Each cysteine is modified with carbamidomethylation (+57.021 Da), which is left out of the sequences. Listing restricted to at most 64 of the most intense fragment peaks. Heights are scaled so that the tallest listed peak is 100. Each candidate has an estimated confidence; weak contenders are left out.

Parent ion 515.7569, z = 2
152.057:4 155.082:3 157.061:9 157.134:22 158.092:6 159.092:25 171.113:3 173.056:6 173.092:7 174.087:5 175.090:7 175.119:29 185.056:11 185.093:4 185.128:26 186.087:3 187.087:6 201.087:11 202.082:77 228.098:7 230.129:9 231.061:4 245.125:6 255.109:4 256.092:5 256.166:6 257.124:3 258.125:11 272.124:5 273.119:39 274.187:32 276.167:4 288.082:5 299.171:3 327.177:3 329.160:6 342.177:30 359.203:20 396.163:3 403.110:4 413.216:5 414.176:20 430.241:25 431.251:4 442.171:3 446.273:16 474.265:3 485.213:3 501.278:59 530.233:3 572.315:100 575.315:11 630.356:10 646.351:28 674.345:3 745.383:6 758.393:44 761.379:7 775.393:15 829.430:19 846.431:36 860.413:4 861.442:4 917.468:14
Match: SNAWAAAPSR
Confidence: confident, 99%
Next best: none
Molecular formula: C44H67N15O14 | Mass error: +0.1 ppm | Intensity explained: 60% | Backbone bonds with an ion: 7 of 9 | Protein: Penicillin amidase family protein (SPO2078, Q5LRP7) | Taxon: Ruegeria pomeroyi | Neutral mass: 1029.499 Da | Termini: one end was not made by the enzyme | Order not shown by the fragments: S1-N2, P8-S9
Peak annotations:
y1: 175.119
y3: 359.203
y4: 430.241
y5: 501.278
y6: 572.315
y7: 758.393
y8: 829.430
b2: 202.082
b3: 273.119
b5: 530.233
y1-NH3: 158.092
y3-NH3: 342.177
y4-NH3: 413.216
b2-NH3: 185.056
b3-H2O: 255.109
b3-NH3: 256.092
b4-NH3: 442.171
a2: 174.087
a3: 245.125
internal PS: 185.093
internal NA: 186.087
internal AW-CO: 230.129
internal AW: 258.125
internal AWA: 329.160
Imm-W: 159.092

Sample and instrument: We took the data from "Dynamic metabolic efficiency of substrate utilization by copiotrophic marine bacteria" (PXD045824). The study covers Alteromonas macleodii and Ruegeria pomeroyi DSS-3. Recorded for this sample: strain: DSS-3; material: cells; medium: glucose + acetate. Digest: trypsin. The spectra were recorded on Orbitrap Fusion.